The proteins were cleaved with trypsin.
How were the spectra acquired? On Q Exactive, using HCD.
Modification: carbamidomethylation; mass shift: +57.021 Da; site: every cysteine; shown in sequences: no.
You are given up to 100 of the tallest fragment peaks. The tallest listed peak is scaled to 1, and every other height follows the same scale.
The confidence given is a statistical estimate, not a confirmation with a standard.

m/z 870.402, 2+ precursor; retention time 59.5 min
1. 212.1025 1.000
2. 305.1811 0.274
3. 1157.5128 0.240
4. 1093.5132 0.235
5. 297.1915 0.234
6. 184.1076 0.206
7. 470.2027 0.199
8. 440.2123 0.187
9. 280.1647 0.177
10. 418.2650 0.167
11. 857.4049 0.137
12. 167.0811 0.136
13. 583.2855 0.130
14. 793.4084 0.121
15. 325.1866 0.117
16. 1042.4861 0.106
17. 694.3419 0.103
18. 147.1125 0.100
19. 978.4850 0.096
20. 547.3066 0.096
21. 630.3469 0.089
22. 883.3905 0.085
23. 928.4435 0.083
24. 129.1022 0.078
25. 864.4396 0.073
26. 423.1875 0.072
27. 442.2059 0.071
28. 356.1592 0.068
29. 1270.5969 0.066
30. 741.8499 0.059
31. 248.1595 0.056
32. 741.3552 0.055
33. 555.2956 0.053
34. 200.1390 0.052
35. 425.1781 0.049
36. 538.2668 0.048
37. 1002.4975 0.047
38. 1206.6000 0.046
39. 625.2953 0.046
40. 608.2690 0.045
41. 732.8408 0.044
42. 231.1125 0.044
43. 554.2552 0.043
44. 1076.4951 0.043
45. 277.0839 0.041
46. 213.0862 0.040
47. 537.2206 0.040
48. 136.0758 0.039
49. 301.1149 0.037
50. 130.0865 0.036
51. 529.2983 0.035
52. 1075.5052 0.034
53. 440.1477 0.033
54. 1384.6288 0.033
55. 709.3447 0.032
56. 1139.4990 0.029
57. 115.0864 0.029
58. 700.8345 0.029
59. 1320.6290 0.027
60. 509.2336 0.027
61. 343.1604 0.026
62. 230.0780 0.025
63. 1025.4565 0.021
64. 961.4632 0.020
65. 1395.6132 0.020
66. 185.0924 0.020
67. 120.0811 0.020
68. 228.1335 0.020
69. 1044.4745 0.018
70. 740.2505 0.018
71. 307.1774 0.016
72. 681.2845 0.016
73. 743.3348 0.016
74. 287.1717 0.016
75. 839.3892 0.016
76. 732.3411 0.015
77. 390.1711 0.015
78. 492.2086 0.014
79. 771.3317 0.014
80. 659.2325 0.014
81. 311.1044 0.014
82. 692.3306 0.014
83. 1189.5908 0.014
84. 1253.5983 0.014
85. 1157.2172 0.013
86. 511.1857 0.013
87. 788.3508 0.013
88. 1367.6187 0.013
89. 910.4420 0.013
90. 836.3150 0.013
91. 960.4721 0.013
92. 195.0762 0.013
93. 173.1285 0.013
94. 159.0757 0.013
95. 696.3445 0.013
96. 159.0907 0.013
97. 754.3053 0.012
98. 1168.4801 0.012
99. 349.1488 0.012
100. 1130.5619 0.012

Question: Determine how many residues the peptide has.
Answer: 15 residues.

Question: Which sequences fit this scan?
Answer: [Gln->pyro-Glu]-QFPNIDNAYM[Oxidation]ELGTK
Match confidence: almost certain

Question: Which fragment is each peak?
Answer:
| m/z | ion |
|---|---|
| 305.18 | y(3)+ |
| 1157.51 | y(10)+ |
| 1093.51 | y(10)-CH4SO+ |
| 470.20 | b(4)+ |
| 440.21 | internal-PNID |
| 418.27 | y(4)+ |
| 857.40 | y(7)+ |
| 583.29 | b(5)+ |
| 793.41 | y(7)-CH4SO+ |
| 325.19 | internal-PNI |
| 1042.49 | y(9)+ |
| 694.34 | y(6)+ |
| 147.11 | y(1)+ |
| 978.49 | y(9)-CH4SO+ |
| 547.31 | y(5)+ |
| 630.35 | y(6)-CH4SO+ |
| 883.39 | b(8)+ |
| 928.44 | y(8)+ |
| 129.10 | y(1)-H2O+ |
| 864.44 | y(8)-CH4SO+ |
| 442.21 | a(4)+ |
| 356.16 | b(3)+ |
| 1270.60 | y(11)+ |
| 248.16 | y(2)+ |
| 741.36 | y(13)++ |
| 1206.60 | y(11)-CH4SO+ |
| 625.30 | internal-PNIDNA |
| 732.84 | y(13)-NH3++ |
| 231.11 | a(2)+ |
| 554.26 | internal-PNIDN |
| 136.08 | imm Y |
| 301.11 | internal-DNA |
| 130.09 | y(1)-NH3+ |
| 529.30 | y(5)-H2O+ |
| 440.15 | internal-YM[Oxidation]E |
| 1384.63 | y(12)+ |
| 709.34 | y(13)-CH4SO++ |
| 1139.50 | y(10)-H2O+ |
| 343.16 | internal-NID |
| 1025.46 | y(9)-NH3+ |
| 120.08 | imm F |
| 681.28 | b(6)-NH3+ |
| 287.17 | y(3)-H2O+ |
| 839.39 | y(7)-H2O+ |
| 732.34 | y(13)-H2O++ |
| 390.17 | internal-M[Oxidation]EL |
| 511.19 | internal-AYM[Oxidation]E |
| 1367.62 | y(12)-NH3+ |
| 349.15 | internal-NAY |

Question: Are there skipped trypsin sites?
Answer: No missed sites.

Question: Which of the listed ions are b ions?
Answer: b3, b4, b5 and b8.

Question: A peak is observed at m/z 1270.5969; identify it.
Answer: m/z 1270.5969, ion y(11)+, the last 11 residues (IDNAYMELGTK), charge 1+.